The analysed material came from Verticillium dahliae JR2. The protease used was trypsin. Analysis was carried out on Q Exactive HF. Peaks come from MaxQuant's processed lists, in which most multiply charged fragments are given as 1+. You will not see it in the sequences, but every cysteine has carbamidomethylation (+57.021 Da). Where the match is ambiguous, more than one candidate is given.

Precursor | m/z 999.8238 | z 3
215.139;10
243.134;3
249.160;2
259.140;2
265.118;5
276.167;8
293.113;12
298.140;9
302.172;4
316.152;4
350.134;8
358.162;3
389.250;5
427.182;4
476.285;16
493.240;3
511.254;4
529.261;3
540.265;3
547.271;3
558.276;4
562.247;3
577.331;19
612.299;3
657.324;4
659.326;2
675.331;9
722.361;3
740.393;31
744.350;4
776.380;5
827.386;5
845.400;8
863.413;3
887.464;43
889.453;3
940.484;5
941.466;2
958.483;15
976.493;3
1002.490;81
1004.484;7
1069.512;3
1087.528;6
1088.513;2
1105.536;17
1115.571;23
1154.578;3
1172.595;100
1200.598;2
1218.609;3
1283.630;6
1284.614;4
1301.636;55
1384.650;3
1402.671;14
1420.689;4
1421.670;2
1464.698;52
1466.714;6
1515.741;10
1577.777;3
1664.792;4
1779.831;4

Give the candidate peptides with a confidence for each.
TLSSSAQTSIEIDSLYEGIDFYTSITR
How sure: firm
Lower-ranked matches: none found

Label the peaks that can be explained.
y2 276.17
y3 389.25
y4 476.29
y5 577.33
y6 740.39
y7 887.46
y8 1002.49
y9 1115.57
y10 1172.60
y11 1301.64
y12 1464.70
y13 1577.78
y15 1779.83
b2 215.14
b3 302.17
b6 547.27
b7 675.33
b8 776.38
b9 863.41
b10 976.49
b11 1105.54
b12 1218.61
b14 1420.69
y2-NH3 259.14
y8-NH3++ 493.24
y10-H2O 1154.58
y11-H2O 1283.63
y11-NH3 1284.61
b6-H2O 529.26
b7-H2O 657.32
b9-H2O 845.40
b10-H2O 958.48
b11-H2O 1087.53
b11-NH3 1088.51
b12-H2O 1200.60
b14-H2O 1402.67
b15-H2O 1515.74
internal-IE 243.13
internal-YT 265.12
internal-YE 293.11
internal-IDS-H2O 298.14
internal-IDS 316.15
internal-YEG 350.13
internal-EID 358.16

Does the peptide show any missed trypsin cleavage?
Count: 0.

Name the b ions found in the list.
b2, b3, b6, b7, b8, b9, b10, b11, b12 and b14.

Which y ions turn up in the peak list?
y2, y3, y4, y5, y6, y7, y8, y9, y10, y11, y12, y13 and y15.